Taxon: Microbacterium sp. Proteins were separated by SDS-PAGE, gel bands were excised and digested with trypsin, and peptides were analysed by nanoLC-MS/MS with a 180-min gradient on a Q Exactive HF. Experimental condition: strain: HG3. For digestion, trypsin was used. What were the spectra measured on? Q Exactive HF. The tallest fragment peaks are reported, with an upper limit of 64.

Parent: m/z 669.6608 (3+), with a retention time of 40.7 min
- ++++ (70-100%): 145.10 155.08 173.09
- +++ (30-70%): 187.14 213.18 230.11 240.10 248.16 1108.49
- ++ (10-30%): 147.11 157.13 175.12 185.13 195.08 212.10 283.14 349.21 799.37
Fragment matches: y1 +K at 147.11 | y2 +T at 248.16 | y3 +T at 349.21 | y7 at 799.37 | y10 +GHD at 1108.49 | b2 +AT at 173.09 | b2-H2O at 155.08 | b3-H2O at 283.14 | a2 at 145.10 | internal-IA-CO at 157.13 | internal-IA at 185.13 | internal-TQ-H2O at 212.10 | internal-TQ at 230.11
Call: ATQETIAALGHDTGEYTTK
Certainty: 90%
Monoisotopic mass: 2005.9593 Da | Precursor mass error: +0.7 ppm | Matched intensity: 75% | Bonds covered: 6 of 18 | Neutral mass: 2005.961 Da